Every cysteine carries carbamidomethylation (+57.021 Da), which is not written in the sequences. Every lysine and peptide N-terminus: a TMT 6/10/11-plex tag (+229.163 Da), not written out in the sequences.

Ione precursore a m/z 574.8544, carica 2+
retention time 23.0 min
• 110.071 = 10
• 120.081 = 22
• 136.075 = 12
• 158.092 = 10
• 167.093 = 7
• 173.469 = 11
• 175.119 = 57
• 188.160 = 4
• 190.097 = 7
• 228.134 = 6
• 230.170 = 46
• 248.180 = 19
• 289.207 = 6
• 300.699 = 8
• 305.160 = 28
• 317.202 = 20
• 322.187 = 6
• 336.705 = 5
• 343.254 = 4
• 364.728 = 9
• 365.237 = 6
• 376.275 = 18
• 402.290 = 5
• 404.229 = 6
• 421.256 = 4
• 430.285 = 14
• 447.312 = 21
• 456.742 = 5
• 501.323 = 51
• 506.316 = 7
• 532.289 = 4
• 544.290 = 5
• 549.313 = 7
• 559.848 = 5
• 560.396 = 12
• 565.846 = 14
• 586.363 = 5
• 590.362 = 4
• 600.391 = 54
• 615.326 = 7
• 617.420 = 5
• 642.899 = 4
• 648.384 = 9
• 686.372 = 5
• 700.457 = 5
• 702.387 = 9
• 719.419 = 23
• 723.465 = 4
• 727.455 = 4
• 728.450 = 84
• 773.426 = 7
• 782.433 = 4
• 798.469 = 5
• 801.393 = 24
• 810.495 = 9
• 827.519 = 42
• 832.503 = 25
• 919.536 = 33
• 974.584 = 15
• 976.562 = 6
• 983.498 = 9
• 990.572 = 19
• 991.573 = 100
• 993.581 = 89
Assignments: 175.119 [y1] | 322.187 [y2] | 421.256 [y3] | 549.313 [y4] | 648.384 [y5] | 719.419 [y6] | 832.503 [y7] | 317.202 [b1] | 430.285 [b2] | 501.323 [b3] | 600.391 [b4] | 728.450 [b5] | 827.519 [b6] | 974.584 [b7] | 158.092 [y1-NH3] | 305.160 [y2-NH3] | 404.229 [y3-NH3] | 532.289 [y4-NH3] | 702.387 [y6-NH3] | 810.495 [b6-NH3] | 289.207 [a1] | 402.290 [a2] | 700.457 [a5] | 565.846 [precursor-H2O++] | 228.134 [internal VQ] | 120.081 [imm F] | 230.170 [whole tag]
Proposed sequence: SLAVQVFR, confident
Molecular formula: C50[13C]4H90N13[15N]O13; Calculated mass: 1147.6916 Da; Error: +2.3 ppm; Share of listed intensity explained: 53%; Bonds covered: 7 of 7; From protein: Importin N-terminal domain-containing protein (CTHT_0036850, G0S7M4); Observed mass: 1147.694 Da

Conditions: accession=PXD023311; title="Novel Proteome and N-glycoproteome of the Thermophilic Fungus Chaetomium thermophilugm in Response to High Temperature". The sample originates from Thermochaetoides thermophila. Recorded for this sample: strain: CGMCC 3.17990; material: mycelium; medium: CCM medium; time: 3 days growth; temperature: 30, 50 and 55 °C mixed in one TMT set; fraction: 16. Peptides were generated by digestion with trypsin. Precursors were fragmented using HCD; instrument: Q Exactive Plus.